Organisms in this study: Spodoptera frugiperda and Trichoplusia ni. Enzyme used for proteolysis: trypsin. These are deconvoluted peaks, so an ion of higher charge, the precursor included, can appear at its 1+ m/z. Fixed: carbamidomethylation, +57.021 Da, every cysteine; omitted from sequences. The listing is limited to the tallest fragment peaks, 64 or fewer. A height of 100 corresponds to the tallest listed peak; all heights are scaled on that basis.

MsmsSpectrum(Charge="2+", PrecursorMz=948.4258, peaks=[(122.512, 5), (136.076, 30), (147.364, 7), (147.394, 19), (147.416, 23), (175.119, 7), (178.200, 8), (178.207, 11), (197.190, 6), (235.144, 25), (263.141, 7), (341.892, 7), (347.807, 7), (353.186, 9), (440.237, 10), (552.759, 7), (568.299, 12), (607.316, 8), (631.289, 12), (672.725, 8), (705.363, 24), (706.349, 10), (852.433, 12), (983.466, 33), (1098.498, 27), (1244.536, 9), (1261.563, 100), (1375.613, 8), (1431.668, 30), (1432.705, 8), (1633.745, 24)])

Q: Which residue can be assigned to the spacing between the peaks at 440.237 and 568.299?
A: It works out to 128.062, which fits glutamine (Q) (residue mass 128.059).

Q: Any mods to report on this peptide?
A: The answer is no.

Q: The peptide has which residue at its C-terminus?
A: R (arginine).

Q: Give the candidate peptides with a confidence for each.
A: VYSDGIYDMFHQGHAR
Conf.: 0.99

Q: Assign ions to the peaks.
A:
| m/z | ion |
|---|---|
| 136.076 | Y immonium |
| 175.119 | y(1) |
| 235.144 | a(2) |
| 263.141 | b(2) |
| 440.237 | y(4) |
| 568.299 | y(5) |
| 631.289 | y(10) 2+ |
| 705.363 | y(6) |
| 852.433 | y(7) |
| 983.466 | y(8) |
| 1098.498 | y(9) |
| 1244.536 | y(10)-NH3 |
| 1261.563 | y(10) |
| 1431.668 | y(12) |
| 1633.745 | y(14) |

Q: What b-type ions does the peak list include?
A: b2.

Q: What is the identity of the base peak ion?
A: Ion: y(10). m/z: 1261.563. Corresponds to the last 10 residues (YDMFHQGHAR), charge 1+.

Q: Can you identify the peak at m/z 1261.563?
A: That's y(10) at m/z 1261.563, in other words the last 10 residues (YDMFHQGHAR), charge 1+.